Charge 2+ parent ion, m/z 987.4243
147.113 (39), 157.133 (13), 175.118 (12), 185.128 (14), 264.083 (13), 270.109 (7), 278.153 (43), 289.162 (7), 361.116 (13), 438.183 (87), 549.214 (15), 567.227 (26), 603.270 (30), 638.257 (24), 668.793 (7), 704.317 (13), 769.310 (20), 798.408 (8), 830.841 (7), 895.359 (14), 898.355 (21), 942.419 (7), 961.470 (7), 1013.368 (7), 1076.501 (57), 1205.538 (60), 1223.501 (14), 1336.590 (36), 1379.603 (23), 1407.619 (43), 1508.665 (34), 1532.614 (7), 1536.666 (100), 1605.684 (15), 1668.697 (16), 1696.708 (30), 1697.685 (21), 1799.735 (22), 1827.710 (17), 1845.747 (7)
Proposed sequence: LAEQAERYDEMAEC(cam)MK
Estimated confidence: 99%
Mods: carbamidomethylation on C14
Calculated mass: 1972.8329 Da
Cleavages seen: 12 of 15
Organism: Dreissena polymorpha
Neutral mass: 1972.834 Da
Order not fixed by the main ion series: L1-A2, A5-R7
Marked peaks: 147.113: y1, 278.153: y2, 438.183: y3, 567.227: y4, 638.257: y5, 769.310: y6, 898.355: y7, 1013.368: y8, 1532.614: y12, 830.841: y13++, 895.359: y14++, 185.128: b2, 798.408: b7, 961.470: b8, 1076.501: b9, 1205.538: b10, 603.270: b10++, 1336.590: b11, 668.793: b11++, 1407.619: b12, 704.317: b12++, 1536.666: b13, 1696.708: b14, 1827.710: b15, 549.214: y4-H2O, 157.133: a2, 1508.665: a13, 1668.697: a14, 1799.735: a15, 361.116: AEC(cam) internal

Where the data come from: Taxon: Dreissena polymorpha. Proteolysis was carried out with trypsin. Instrument for these spectra: Q Exactive.